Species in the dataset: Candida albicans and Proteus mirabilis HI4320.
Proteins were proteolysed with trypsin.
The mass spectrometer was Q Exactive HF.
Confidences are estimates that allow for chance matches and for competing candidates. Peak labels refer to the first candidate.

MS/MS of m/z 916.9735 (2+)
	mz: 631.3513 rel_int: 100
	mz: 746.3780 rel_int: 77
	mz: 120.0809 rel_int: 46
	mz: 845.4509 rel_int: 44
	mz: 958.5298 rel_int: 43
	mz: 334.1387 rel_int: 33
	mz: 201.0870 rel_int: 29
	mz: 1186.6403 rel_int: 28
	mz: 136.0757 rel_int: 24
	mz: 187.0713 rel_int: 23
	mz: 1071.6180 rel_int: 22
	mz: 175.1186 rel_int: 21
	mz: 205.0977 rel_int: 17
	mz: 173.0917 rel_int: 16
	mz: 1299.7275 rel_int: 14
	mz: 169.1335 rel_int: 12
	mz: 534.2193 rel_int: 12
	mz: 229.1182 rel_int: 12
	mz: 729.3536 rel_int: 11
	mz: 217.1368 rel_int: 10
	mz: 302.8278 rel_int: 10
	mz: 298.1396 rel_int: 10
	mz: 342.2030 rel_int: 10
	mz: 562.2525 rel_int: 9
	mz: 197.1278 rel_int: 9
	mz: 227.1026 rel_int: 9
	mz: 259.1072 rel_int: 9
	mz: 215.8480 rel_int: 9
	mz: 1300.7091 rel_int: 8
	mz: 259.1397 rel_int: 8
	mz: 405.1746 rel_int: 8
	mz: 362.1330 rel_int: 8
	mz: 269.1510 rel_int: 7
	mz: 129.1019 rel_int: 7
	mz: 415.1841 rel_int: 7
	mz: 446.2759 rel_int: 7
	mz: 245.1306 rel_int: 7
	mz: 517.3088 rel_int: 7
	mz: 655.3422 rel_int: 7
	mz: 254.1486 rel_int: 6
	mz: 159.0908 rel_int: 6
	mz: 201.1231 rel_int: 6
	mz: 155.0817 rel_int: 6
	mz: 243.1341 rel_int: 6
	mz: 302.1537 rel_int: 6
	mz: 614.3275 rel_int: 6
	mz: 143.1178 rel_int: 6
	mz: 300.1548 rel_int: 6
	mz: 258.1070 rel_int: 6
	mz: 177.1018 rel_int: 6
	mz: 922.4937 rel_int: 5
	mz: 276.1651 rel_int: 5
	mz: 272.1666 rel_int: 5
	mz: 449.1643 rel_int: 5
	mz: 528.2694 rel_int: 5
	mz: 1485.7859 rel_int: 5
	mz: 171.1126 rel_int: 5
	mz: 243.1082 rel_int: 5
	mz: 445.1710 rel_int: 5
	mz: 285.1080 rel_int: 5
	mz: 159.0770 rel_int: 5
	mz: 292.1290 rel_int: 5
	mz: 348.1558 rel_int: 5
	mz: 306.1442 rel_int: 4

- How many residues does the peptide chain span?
  17 amino acid residues.

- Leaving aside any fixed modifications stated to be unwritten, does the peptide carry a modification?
  Yes (deamidation on N11).

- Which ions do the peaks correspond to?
  175.1186 (y1), 276.1651 (y2), 446.2759 (y4), 517.3088 (y5), 631.3513 (y6), 746.3780 (y7), 845.4509 (y8), 958.5298 (y9), 1071.6180 (y10), 1186.6403 (y11), 1299.7275 (y12), 1485.7859 (y14), 201.0870 (b2), 348.1558 (b3), 405.1746 (b4), 534.2193 (b5), 259.1397 (y2-NH3), 614.3275 (y6-NH3), 729.3536 (y7-NH3), 173.0917 (a2), 143.1178 (internal-GI-CO), 159.0770 (internal-GE-CO), 171.1126 (internal-GI), 177.1018 (internal-FG-CO), 187.0713 (internal-GE), 201.1231 (internal-ID-CO), 205.0977 (internal-FG), 229.1182 (internal-ID), 243.1082 (internal-NAG), 243.1341 (internal-EI), 300.1548 (internal-GEI), 334.1387 (internal-EFG), 342.2030 (internal-IDI), 415.1841 (internal-GEID), 120.0809 (F immonium)

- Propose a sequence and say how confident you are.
  AEFGEIDILVN(+0.98)NAGITR
P(correct): 0.98

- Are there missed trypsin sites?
  Missed cleavages: none.